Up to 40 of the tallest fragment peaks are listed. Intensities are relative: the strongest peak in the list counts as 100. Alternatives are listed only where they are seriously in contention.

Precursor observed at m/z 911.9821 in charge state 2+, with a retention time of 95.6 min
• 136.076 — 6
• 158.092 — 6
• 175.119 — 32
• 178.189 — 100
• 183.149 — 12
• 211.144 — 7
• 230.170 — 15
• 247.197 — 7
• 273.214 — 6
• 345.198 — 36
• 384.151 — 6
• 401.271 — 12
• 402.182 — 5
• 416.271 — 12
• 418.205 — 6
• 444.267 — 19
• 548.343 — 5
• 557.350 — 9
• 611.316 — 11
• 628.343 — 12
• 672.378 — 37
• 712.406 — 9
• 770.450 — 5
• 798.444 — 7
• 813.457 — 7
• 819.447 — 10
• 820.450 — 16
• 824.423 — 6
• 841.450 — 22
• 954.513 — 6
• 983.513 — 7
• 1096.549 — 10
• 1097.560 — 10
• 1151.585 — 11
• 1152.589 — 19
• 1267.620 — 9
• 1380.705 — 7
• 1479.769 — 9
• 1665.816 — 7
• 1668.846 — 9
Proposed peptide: [TMT6plex]-DVLDFYNVPIQDR (0.99)
Molecular formula: C80[13C]4H128N19[15N]O25
Theoretical neutral mass: 1821.9464 Da
Mass error: +1.8 ppm
Intensity explained: 53%
Source protein: Large ribosomal subunit protein mL50 (MRPL50, Q8N5N7)
Residues: 125-137
Order not fixed by the main ion series: P9-I10, Q11-D12
Ions assigned:
* 136.076 = imm. Y
* 158.092 = y(1)-NH3
* 175.119 = y(1)
* 183.149 = internal PI-CO
* 211.144 = internal PI
* 230.170 = cleaved tag
* 345.198 = b(1)
* 416.271 = a(2)
* 418.205 = y(3)
* 444.267 = b(2)
* 557.350 = b(3)
* 611.316 = y(5)-NH3
* 628.343 = y(5)
* 672.378 = b(4)
* 819.447 = b(5)
* 824.423 = y(7)-NH3
* 841.450 = y(7)
* 1096.549 = b(7)
* 1097.560 = b(7)+i
* 1151.585 = y(9)

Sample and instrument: Taxon: Homo sapiens. Micro-dissected arteriolar rings lysed in urea/thiourea/CHAPS buffer, FASP tryptic digestion, TMT 10-plex labelling, pooled, high-pH reverse-phase offline fractionation, low-pH nano-LC-MS/MS with data-dependent top-15 HCD on Orbitrap. enzyme=trypsin. Instrument = Q Exactive; fragmentation = HCD.